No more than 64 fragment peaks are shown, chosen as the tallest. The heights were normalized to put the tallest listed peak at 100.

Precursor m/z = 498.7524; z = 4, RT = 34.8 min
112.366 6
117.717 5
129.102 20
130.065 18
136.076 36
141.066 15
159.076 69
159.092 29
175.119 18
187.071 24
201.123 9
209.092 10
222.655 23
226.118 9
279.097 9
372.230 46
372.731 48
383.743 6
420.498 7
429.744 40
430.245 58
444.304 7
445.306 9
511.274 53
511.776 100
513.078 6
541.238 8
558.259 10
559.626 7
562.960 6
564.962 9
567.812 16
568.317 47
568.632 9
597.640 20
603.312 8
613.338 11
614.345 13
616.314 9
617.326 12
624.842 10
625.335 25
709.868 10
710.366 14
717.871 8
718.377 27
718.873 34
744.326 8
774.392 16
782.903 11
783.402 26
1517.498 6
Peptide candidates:
1. DANKEWNLYDLADRIR [99%]
Modifications: none
Monoisotopic mass: 1990.9861 Da
Error: -2.8 ppm
Intensity explained: 39%
Cleavages seen: 9 of 15
Protein's organism: Eubacterium maltosivorans
Stretches of unproven order: D1-A2, N3-E5, L11-D13, R14-I15
Annotated peaks: y1 = 175.119, y3 = 444.304, y3++ = 222.655, y6++ = 372.230, y7++ = 429.744, y8++ = 511.274, y9++ = 567.812, y10++ = 624.842, y11++ = 717.871, b2 = 187.071, b5 = 558.259, b6 = 744.326, y5-NH3 = 613.338, a2 = 159.076, imm(Y) = 136.076, imm(W) = 159.092

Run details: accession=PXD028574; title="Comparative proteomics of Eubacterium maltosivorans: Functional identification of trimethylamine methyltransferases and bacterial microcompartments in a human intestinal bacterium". The analysed material came from Eubacterium maltosivorans. Cell pellets were sonicated, reduced (DTT), denatured (urea), alkylated (acrylamide), cleaned up by PAC on speedbeads, trypsin-digested overnight; peptides analysed by nanoLC-MS/MS on an Orbitrap Exploris 480. Experimental condition: material: cells; medium: basal medium with 2.5 g/L peptone and 2.5 g/L yeast extract; treatment: betaine; dose: 20 mM; time: late exponential phase. Protease for the digest: trypsin. Spectra were acquired by HCD fragmentation; the instrument was Orbitrap Exploris 480.